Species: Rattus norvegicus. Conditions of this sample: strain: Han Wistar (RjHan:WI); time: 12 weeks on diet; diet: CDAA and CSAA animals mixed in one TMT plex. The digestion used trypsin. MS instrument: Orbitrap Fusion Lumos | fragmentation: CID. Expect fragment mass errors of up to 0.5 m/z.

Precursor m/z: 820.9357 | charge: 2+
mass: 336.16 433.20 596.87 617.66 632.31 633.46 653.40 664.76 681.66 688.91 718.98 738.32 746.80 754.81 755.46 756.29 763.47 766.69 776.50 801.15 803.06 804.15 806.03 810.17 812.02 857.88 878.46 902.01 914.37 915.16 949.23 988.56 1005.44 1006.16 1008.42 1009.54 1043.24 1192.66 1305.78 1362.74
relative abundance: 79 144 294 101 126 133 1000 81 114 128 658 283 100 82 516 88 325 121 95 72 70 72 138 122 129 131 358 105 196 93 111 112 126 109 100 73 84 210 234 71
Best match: [+229.1629]-LVGTYPQGFLMW
ID confidence: 0.65
Neutral mass: 1639.857 Da
Annotated peaks:
y2: 336.16
y5: 653.40
b5: 763.47
prec-H2O++: 812.02
y7: 878.46
b7: 988.56
b9: 1192.66
b10: 1305.78